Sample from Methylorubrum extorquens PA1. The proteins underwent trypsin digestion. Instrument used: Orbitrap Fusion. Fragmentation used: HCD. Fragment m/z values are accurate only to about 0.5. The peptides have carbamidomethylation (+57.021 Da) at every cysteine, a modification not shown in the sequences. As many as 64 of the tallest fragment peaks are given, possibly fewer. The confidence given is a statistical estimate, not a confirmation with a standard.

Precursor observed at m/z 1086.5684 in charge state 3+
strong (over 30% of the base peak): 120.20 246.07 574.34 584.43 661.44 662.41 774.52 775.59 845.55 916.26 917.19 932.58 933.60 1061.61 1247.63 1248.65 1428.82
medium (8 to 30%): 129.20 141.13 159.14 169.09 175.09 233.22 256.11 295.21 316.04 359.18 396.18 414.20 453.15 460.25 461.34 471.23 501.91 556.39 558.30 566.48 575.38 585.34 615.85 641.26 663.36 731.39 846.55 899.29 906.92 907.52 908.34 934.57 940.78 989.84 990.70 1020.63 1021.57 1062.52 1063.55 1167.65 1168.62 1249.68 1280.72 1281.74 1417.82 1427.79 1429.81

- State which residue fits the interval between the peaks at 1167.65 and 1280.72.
  The difference is 113.07, which corresponds to leucine or isoleucine (L/I), residue mass 113.08.

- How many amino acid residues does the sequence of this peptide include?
  Residues: 31.

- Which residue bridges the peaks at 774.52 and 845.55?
  The gap amounts to 71.03; the matching residue is alanine (A) at residue mass 71.04.

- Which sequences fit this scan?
  KVFGSTEGTIFLFPASGTGIWESALSNTLAR
Est. probability: 0.99
Other contenders: -

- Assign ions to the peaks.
  120.20 (F immonium) | 159.14 (W immonium) | 175.09 (y1) | 246.07 (y2) | 359.18 (y3) | 460.25 (y4) | 461.34 (y4+i) | 556.39 (y5-H2O) | 574.34 (y5) | 584.43 (b11^2) | 661.44 (y6) | 662.41 (y6+i) | 731.39 (b7-H2O) | 774.52 (y7) | 775.59 (y7+i) | 845.55 (y8) | 846.55 (y8+i) | 907.52 (b9) | 908.34 (b9+i) | 916.26 (y18^2) | 932.58 (y9) | 933.60 (y9+i) | 940.78 (b19-H2O^2) | 989.84 (y19^2) | 1020.63 (b10) | 1061.61 (y10) | 1062.52 (y10+i) | 1167.65 (b11) | 1168.62 (b11+i) | 1247.63 (y11) | 1248.65 (y11+i) | 1280.72 (b12) | 1417.82 (y13) | 1427.79 (b13)

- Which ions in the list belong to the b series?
  b9, b10, b11, b12 and b13.

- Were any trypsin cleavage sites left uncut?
  Yes; the enzyme missed 1, after K1.

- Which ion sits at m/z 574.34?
  What appears at m/z 574.34 is y5, namely the last 5 residues (NTLAR), charge 1+.

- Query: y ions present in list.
  y1, y2, y3, y4, y5, y6, y7, y8, y9, y10, y11, y13, y18 and y19.